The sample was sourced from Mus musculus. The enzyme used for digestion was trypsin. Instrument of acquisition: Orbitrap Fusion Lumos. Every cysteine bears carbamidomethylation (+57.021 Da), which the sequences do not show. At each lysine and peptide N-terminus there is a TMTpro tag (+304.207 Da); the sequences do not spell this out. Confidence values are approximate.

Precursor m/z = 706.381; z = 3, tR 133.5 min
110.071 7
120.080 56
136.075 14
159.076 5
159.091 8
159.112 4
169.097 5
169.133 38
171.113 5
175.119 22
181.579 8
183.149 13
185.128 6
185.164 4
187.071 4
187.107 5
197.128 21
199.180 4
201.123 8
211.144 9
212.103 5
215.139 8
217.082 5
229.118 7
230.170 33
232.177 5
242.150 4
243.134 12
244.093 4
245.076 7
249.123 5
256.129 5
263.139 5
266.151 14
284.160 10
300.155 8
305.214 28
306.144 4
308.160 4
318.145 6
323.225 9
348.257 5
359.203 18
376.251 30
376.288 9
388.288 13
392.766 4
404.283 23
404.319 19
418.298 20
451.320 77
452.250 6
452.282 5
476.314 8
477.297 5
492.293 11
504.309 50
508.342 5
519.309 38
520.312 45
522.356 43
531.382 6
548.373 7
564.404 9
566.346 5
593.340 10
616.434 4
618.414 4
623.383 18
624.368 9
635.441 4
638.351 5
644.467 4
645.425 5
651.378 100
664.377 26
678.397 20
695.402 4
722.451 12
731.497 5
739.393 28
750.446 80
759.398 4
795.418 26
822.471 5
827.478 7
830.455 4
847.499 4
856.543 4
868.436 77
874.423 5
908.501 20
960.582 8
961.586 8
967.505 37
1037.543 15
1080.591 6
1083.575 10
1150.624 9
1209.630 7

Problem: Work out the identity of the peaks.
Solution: y1 = 175.119 | y4 = 492.293 | y5 = 593.340 | y6 = 664.377 | y7 = 795.418 | y8 = 908.501 | y9 = 1037.543 | y10 = 1150.624 | b1 = 376.251 | b2 = 477.297 | b3 = 624.368 | b4 = 739.393 | b5 = 868.436 | b6 = 967.505 | b7 = 1080.591 | b8 = 1209.630 | a1 = 348.257 | int TGF = 306.144 | imm F = 120.080 | tag ion = 305.214

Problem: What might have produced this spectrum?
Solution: ATFDEVLELMATGFLR
Confidence: very high, 99%